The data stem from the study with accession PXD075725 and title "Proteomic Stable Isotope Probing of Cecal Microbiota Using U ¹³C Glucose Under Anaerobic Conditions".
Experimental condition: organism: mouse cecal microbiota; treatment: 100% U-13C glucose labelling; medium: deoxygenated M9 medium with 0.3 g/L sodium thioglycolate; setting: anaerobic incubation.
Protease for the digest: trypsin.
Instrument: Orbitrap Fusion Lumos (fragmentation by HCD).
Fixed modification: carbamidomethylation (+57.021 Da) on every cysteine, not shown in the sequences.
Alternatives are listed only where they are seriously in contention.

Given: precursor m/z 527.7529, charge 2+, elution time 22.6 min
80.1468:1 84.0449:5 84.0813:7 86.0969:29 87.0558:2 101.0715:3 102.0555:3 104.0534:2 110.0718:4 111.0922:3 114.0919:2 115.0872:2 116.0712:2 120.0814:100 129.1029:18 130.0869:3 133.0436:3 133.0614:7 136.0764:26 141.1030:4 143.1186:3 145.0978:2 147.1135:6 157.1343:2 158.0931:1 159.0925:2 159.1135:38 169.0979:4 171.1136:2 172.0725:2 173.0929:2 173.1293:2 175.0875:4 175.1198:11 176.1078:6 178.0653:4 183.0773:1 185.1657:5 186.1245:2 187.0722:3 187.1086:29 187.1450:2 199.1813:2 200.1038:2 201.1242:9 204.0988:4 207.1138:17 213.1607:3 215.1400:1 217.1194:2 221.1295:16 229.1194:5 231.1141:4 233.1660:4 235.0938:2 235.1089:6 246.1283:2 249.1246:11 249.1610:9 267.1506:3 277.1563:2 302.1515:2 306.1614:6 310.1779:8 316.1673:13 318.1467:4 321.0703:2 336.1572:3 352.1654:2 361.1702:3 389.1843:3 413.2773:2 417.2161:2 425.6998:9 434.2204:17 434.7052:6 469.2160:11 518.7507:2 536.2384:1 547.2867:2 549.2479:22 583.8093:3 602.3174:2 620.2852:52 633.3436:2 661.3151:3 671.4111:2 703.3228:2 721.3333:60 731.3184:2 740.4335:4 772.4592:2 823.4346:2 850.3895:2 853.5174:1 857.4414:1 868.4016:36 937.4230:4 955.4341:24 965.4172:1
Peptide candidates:
  VSFTADQMR	99%
Mods: none
Elemental formula: C44H71N13O15S
Precursor mass error: -0.1 ppm
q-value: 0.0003
Stretches of unproven order: none
Fragment annotation:
* 84.0449 = imm. Q-NH3
* 101.0715 = imm. Q
* 104.0534 = imm. M
* 120.0814 = imm. F
* 145.0978 = int TA-CO
* 158.0931 = y_1-NH3
* 159.1135 = a_2
* 169.0979 = b_2-H2O
* 173.0929 = int TA
* 175.1198 = y_1
* 187.0722 = int AD
* 187.1086 = b_2
* 207.1138 = int SF-CO
* 221.1295 = int FT-CO
* 231.1141 = int FT-H2O
* 235.1089 = int SF
* 249.1246 = int FT
* 306.1614 = y_2
* 316.1673 = b_3-H2O
* 318.1467 = int SFT-H2O
* 336.1572 = int SFT
* 352.1654 = y_6-H2O++
* 361.1702 = y_6++
* 417.2161 = b_4-H2O
* 425.6998 = y_7-H2O++
* 434.2204 = y_3
* 434.7052 = y_7++
* 469.2160 = y_8-H2O++
* 518.7507 = prec-H2O++
* 549.2479 = y_4
* 620.2852 = y_5
* 703.3228 = y_6-H2O
* 721.3333 = y_6
* 850.3895 = y_7-H2O
* 868.4016 = y_7
* 937.4230 = y_8-H2O
* 955.4341 = y_8